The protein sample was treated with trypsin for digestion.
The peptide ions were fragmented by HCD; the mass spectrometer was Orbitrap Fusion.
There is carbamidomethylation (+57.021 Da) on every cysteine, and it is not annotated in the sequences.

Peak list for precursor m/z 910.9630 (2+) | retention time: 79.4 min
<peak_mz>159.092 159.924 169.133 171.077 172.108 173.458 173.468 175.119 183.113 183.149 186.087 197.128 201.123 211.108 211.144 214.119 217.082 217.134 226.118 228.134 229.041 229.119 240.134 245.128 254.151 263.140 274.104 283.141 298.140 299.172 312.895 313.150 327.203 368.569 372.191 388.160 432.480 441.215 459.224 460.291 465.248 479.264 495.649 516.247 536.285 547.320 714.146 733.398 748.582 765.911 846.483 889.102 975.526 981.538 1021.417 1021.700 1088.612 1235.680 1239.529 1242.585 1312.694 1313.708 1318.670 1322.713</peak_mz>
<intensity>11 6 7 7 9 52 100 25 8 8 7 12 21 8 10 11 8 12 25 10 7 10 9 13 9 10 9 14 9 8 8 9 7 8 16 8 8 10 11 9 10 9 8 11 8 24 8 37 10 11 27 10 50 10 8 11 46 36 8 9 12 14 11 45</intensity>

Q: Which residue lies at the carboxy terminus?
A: It is arginine (R).

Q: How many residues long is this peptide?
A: 16 amino acid residues.

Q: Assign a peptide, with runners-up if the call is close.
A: SEGPQSFIELWSSVVR
Estimated confidence: confident

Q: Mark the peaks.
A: 175.119: y1, 460.291: y4, 547.320: y5, 733.398: y6, 846.483: y7, 975.526: y8, 1088.612: y9, 1235.680: y10, 1322.713: y11, 217.082: b2, 274.104: b3, 479.264: y8-H2O^2, 283.141: int. GPQ, 313.150: int. PQS, 516.247: int. ELWS, 159.092: immonium W

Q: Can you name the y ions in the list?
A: y1, y4, y5, y6, y7, y8, y9, y10 and y11.

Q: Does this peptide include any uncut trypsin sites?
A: It has none.

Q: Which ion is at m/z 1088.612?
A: It is y9 at m/z 1088.612: the last 9 residues (IELWSSVVR), charge 1+.